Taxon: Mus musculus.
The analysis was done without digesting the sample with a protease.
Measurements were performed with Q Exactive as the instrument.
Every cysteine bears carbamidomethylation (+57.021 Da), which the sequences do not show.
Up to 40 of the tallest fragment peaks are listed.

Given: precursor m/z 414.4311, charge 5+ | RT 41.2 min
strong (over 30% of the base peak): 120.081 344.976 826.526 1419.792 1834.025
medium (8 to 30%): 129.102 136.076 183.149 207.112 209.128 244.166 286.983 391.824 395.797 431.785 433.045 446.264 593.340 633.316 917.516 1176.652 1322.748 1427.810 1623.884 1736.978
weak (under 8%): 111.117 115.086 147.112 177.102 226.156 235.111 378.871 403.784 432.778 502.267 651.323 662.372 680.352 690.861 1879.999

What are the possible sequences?
FSPIGFPHKRPHFLYPK
Posterior probability: 0.99

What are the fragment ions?
120.081 -> immonium F | 129.102 -> y1-H2O+ | 136.076 -> immonium Y | 147.112 -> y1+ | 207.112 -> a2+ | 226.156 -> y2-H2O+ | 235.111 -> b2+ | 244.166 -> y2+ | 502.267 -> b5+ | 593.340 -> y9++ | 917.516 -> y15++ | 1322.748 -> y10+ | 1419.792 -> y11+ | 1623.884 -> y13+ | 1736.978 -> y14+ | 1834.025 -> y15+